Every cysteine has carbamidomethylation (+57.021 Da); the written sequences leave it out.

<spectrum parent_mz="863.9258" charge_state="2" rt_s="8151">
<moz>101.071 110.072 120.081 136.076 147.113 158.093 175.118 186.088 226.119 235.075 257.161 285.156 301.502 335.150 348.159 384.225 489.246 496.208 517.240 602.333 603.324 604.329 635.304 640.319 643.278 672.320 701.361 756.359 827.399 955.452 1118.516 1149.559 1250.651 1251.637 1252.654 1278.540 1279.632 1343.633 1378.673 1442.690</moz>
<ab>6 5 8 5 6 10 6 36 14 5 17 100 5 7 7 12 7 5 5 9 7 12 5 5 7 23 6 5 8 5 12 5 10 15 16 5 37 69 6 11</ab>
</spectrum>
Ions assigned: 101.071: imm. Q, 120.081: imm. F, 136.076: imm. Y, 147.113: y1, 158.093: a2, 186.088: b2, 226.119: internal PQ, 235.075: internal SM[Oxidation], 257.161: a3, 285.156: b3, 384.225: b4, 496.208: y4, 517.240: internal PQYQ, 640.319: y11-CH4SO++, 643.278: y5, 672.320: y11++, 701.361: internal PQYQAL, 756.359: y6, 827.399: y7, 955.452: y8, 1118.516: y9, 1279.632: y11-CH4SO, 1343.633: y11, 1442.690: y12
Best hit: NAVVPQYQALFSM[Oxidation]DK
Conf.: near certain
Molecular formula: C77H119N19O24S | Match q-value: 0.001 | Observed mass: 1725.837 Da | Order not shown by the fragments: N1-A2, P5-Q6, S12-D14

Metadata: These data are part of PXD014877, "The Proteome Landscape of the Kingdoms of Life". Experimental condition: organism: Gallus gallus; fraction: high-pH fraction 7. The sample was digested using trypsin. Which instrument and fragmentation? Q Exactive and HCD.